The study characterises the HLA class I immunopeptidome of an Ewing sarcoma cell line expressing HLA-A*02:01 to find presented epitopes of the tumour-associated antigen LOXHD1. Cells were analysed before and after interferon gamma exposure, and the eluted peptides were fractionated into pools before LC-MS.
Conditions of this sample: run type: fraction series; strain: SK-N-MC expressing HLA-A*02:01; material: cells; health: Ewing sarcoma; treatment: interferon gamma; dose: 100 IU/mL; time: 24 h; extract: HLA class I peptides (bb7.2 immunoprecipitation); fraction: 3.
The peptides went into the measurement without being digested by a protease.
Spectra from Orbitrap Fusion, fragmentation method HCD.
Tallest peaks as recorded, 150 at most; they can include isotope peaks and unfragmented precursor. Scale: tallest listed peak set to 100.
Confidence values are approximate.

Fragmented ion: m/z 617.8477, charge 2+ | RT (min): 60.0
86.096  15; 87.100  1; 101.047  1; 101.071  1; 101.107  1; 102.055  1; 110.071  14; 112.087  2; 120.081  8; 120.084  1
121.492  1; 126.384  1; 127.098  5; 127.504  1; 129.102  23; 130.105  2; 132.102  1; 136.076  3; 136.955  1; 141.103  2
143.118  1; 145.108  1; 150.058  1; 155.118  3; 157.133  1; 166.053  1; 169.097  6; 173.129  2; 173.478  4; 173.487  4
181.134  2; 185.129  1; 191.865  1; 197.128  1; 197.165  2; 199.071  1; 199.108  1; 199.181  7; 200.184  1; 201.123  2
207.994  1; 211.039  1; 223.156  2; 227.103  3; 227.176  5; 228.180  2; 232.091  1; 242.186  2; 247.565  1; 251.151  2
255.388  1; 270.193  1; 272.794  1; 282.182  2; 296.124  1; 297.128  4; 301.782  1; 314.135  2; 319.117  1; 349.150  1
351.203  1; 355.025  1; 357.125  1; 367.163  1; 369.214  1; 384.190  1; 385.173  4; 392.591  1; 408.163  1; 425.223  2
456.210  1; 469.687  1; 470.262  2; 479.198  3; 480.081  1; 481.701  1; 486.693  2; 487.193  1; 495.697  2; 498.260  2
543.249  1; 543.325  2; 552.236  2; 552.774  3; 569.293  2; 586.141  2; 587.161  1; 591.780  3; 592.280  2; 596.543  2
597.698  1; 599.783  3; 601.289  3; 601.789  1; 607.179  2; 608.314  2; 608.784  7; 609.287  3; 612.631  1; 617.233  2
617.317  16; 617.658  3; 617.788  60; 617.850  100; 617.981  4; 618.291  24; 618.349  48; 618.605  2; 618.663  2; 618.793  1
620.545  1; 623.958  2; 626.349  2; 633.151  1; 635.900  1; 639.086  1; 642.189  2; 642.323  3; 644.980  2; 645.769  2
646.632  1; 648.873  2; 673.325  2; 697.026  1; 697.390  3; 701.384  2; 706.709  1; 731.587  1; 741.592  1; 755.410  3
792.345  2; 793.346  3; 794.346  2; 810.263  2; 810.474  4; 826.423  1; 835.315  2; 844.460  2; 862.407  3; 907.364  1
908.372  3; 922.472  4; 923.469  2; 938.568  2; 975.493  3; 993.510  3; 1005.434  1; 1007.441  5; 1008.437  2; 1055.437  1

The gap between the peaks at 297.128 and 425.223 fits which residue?
Here the gap is 128.095, a match for lysine (K) with its residue mass of 128.095.

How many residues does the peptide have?
Peptide length = 11 residues.

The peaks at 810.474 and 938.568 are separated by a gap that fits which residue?
The two peaks differ by 128.094; this matches lysine (K), residue mass 128.095.

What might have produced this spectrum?
KIAPESAIKFM
Reliability: 99%

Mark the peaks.
y1 +M (150.058), y2 +F (297.128), y3 +K (425.223), y8 (922.472), y9 +A (993.510), b2 +KI (242.186), b6 (626.349), b7 +A (697.390), b8 +I (810.474), b9 +K (938.568), b10^2 +F (543.325), y9-18 (975.493), a1 (101.107), prec^2 (617.850), imm. L/I (86.096), imm. E (102.055), imm. F (120.081), imm. L/I iso1 (87.100), prec^2 iso1 (618.349), y8 iso1 (923.469)

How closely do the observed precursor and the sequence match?
Theoretical m/z 617.8468; mass error +1.4 ppm.